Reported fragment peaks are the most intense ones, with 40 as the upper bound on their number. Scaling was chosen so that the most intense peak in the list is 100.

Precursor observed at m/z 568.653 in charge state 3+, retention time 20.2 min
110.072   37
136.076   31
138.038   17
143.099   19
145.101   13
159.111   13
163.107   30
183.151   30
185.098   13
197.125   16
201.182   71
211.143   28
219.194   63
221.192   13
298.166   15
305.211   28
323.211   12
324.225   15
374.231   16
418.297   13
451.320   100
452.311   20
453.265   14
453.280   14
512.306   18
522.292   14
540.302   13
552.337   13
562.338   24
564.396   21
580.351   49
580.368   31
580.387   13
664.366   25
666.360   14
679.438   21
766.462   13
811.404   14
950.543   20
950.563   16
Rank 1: ITSPLLEPSSVEK[iTRAQ8plex], near certain
Modifications: an iTRAQ 8-plex tag on K13; Elemental formula: C69[13C]7H130N17[15N]O25; Matched intensity: 31%; Bonds covered: 7 of 12; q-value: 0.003; Observed mass: 1702.937 Da; Stretches of unproven order: I1-L5, P8-S9
Ions assigned:
451.320  y1
580.368  y2
679.438  y3
766.462  y4
950.543  y6
540.302  y7++
512.306  b5
562.338  y2-H2O
197.125  b2-H2O
324.225  int PLL
305.211  intact tag

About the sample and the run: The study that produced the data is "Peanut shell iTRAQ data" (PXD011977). This one is from Arachis hypogaea. Experimental condition: run type: fraction series; material: shell; extract: high-pH reversed-phase peptide fraction; itraq channels: mixed treatment conditions. The protein sample was treated with trypsin for digestion. These spectra were measured on TripleTOF 5600.